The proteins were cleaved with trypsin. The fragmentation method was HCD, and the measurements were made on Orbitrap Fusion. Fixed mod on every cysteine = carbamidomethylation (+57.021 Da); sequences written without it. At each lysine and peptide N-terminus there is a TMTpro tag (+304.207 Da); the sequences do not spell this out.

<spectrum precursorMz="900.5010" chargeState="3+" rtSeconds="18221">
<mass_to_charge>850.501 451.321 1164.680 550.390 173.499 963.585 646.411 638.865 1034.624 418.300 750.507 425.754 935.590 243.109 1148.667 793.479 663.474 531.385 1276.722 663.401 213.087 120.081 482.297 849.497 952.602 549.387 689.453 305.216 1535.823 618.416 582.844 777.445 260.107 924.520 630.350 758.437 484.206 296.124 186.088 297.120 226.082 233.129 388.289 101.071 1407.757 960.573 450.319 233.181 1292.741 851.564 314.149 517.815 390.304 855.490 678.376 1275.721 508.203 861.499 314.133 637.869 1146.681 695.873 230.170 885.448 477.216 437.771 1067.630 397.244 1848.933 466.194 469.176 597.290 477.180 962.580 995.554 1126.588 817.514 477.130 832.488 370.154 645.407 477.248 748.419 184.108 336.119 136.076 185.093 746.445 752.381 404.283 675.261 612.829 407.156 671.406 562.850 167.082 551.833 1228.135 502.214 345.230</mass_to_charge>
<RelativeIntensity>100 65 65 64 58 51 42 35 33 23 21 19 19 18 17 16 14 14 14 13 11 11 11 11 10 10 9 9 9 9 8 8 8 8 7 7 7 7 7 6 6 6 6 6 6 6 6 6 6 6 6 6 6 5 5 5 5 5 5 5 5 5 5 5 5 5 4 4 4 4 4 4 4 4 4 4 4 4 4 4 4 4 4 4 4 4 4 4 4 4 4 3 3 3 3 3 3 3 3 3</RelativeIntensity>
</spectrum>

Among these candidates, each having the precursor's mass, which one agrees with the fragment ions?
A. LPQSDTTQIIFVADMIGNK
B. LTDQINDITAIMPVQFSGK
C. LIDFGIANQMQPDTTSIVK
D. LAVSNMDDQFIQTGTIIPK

C, peptide LIDFGIANQMQPDTTSIVK. Ion types: b and y; matched: 2 for A, 2 for B, 20 for C and 2 for D.

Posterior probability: 99%
Fragment matches: 451.321: y1, 550.390: y2, 663.474: y3, 750.507: y4, 952.602: y6, 1067.630: y7, 1164.680: y8, 582.844: y8(2+), 1292.741: y9, 418.300: b1, 531.385: b2, 646.411: b3, 793.479: b4, 850.501: b5, 963.585: b6, 1034.624: b7, 1148.667: b8, 1276.722: b9, 1407.757: b10, 1535.823: b11, 1146.681: y8-H2O, 1275.721: y9-NH3, 637.869: y9-H2O(2+), 832.488: b5-H2O, 390.304: a1, 618.416: a3, 935.590: a6, 185.093: PD-CO internal, 186.088: AN internal, 213.087: PD internal, 243.109: NQ internal, 260.107: QM internal, 296.124: PDT-H2O internal, 314.133: PDT internal, 314.149: ANQ internal, 502.214: PDTTS internal, 101.071: Imm-Q, 120.081: Imm-F, 305.216: intact tag
Probably co-isolated: VTIAQGYDALSSMANISGYK, charge 3, m/z 899.82; its peaks: 671.406: y3, 689.453: b4, 758.437: y4, 817.514: b5